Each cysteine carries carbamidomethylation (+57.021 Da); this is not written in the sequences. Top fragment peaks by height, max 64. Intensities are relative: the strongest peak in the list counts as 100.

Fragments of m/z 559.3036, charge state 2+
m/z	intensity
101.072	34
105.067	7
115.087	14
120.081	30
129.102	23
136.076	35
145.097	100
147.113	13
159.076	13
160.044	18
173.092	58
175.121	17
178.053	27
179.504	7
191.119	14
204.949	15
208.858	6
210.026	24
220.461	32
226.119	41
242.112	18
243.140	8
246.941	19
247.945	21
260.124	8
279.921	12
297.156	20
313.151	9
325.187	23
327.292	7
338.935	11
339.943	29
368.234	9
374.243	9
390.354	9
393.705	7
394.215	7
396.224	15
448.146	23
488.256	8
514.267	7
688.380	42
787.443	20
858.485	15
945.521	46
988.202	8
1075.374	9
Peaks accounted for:
mz,ion
147.113,y1+ +K
374.243,y4+ +GGL
688.380,y6+ +WQ
787.443,y7+ +V
858.485,y8+ +A
945.521,y9+ +S
173.092,b2+ +TA
260.124,b3+ +S
129.102,y1-H2O+
243.140,y5-NH3++
242.112,b3-H2O+
313.151,b4-H2O+
145.097,a2+
101.072,immonium Q
Putative peptide: TASAVWQGGLK
Chance of being right: 0.99
Chemical formula: C50H80N14O15
Monoisotopic mass: 1116.5928 Da
Cleavages seen: 6 of 10
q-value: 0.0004
Measured neutral mass: 1116.593 Da
Residues whose order the peaks leave open: T1-A2, W6-Q7, G8-L10

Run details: The proteins underwent trypsin digestion. The instrument in this experiment was Orbitrap Fusion. Fragments with a clear isotope pattern were recalculated as singly charged ions.